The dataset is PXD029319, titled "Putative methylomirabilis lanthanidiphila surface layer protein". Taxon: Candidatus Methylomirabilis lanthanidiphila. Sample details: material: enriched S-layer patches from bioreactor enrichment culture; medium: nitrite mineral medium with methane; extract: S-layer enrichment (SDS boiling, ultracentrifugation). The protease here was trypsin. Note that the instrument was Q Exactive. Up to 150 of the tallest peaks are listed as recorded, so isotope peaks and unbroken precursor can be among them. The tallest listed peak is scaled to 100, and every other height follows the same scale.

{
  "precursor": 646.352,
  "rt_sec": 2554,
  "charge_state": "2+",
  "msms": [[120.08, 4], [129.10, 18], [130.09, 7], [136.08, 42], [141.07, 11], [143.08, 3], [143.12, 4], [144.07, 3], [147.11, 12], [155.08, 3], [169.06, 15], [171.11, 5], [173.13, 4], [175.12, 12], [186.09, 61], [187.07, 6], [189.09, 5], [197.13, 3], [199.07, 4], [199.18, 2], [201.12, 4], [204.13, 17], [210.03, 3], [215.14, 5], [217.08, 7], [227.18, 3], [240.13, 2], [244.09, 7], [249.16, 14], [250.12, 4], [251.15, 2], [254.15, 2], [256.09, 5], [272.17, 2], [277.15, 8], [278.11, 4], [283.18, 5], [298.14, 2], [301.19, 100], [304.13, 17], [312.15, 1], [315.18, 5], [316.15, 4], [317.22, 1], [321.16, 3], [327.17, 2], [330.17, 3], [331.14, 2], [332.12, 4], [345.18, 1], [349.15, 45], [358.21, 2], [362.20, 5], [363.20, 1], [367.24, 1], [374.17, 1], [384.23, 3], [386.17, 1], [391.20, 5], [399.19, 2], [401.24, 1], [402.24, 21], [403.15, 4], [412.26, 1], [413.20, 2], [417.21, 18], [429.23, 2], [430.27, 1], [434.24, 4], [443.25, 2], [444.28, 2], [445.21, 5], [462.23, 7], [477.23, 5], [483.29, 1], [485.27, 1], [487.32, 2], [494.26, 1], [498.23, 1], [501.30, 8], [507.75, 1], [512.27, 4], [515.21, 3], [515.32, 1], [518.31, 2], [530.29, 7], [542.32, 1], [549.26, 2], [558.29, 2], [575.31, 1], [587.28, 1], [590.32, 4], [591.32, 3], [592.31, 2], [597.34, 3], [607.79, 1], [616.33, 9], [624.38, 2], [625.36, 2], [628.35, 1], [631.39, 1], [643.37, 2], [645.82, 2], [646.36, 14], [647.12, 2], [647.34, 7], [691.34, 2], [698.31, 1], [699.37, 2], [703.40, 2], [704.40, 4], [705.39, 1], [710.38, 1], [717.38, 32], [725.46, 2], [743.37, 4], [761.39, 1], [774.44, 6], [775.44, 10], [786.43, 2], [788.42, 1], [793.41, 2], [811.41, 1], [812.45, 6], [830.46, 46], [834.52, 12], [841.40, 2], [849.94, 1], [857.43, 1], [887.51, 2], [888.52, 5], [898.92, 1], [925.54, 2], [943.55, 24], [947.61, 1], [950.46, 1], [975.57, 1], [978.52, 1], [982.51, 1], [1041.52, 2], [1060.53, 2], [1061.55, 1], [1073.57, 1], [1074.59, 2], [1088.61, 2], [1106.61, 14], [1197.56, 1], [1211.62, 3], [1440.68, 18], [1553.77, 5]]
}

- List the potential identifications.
  1. ANYLLTDVTPGK | confident

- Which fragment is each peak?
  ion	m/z
y1-H2O	129.10
y1-NH3	130.09
Y immonium	136.08
y1	147.11
int. PG	155.08
b2-NH3	169.06
int. VT-CO	173.13
b2	186.09
int. TD-CO	189.09
int. LT-H2O	197.13
int. TD-H2O	199.07
int. LL-CO	199.18
int. VT	201.12
y2	204.13
int. LT	215.14
int. TD	217.08
int. LL	227.18
int. YL-CO	249.16
int. NY-CO	250.12
int. YL	277.15
int. NY	278.11
y3-H2O	283.18
int. TDV-H2O	298.14
y3	301.19
int. LTD-H2O	312.15
int. TDV	316.15
a3	321.16
int. LTD	330.17
b3-H2O	331.14
b3-NH3	332.12
b3	349.15
y4-H2O	384.23
int. NYL	391.20
y4	402.24
int. DVTP	413.20
int. LTDV	429.23
a4	434.24
int. LLTD	443.25
b4-NH3	445.21
b4	462.23
y5-H2O	483.29
y5	501.30
b5	575.31
y6	616.33
y7-H2O	699.37
y7	717.38
y8-H2O	812.45
y8	830.46
y9-H2O	925.54
y9	943.55
y10-H2O	1088.61
y10	1106.61

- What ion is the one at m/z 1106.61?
  You are looking at y10 at m/z 1106.61, which corresponds to the last 10 residues (YLLTDVTPGK), charge 1+.

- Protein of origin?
  Phosphate-selective porin O and P (MELA_02437, A0A564ZLJ6), residues 477 to 488.

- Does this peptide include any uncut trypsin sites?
  No missed cleavages.

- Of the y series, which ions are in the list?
  y1, y2, y3, y4, y5, y6, y7, y8, y9 and y10.